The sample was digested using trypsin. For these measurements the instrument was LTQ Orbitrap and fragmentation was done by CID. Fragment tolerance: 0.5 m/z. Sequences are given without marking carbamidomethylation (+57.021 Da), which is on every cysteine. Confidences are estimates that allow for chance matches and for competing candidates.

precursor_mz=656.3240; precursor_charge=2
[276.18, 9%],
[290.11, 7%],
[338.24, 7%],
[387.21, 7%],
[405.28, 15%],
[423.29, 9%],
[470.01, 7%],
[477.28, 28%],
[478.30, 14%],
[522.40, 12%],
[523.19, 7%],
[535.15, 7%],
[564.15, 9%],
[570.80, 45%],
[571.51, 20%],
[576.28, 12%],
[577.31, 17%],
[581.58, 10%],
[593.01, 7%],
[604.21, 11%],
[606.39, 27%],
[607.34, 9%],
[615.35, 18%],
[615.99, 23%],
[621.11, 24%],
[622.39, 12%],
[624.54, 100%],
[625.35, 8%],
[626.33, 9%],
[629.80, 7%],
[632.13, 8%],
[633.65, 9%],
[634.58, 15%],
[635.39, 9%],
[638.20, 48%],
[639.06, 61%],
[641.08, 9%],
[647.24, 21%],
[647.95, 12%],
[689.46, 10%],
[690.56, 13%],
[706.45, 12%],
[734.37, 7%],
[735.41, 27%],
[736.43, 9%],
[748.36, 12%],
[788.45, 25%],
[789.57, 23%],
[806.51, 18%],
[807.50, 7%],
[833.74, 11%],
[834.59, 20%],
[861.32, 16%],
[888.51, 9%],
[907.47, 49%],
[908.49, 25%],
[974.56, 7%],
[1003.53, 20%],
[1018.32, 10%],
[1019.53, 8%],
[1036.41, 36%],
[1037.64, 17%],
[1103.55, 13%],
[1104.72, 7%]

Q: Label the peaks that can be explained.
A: y5+ 606.39, y6+ +E 735.41, y7+ +A 806.51, y8+ +T 907.47, y9+ +E 1036.41, b2+ +M[Oxidation]K 276.18, b3+ +E 405.28, b5+ +TA 577.31, b6+ +E 706.45, y7-H2O+ 788.45, b3-H2O+ 387.21, parent-H2O++ 647.24, y5+ iso1 607.34, y6+ iso1 736.43, y7+ iso1 807.50, y8+ iso1 908.49

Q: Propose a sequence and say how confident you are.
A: M[Oxidation]KETAENFLGR
Est. probability: 0.99

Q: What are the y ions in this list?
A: y5, y6, y7, y8 and y9.

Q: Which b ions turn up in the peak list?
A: b2, b3, b5 and b6.

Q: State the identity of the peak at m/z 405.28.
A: At m/z 405.28: b3+, corresponding to the first 3 residues (MKE), charge 1+.

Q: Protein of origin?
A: Heat shock 70 kDa protein, mitochondrial, putative (Tb06.4F7.750, Q585X3), residues 148 to 158.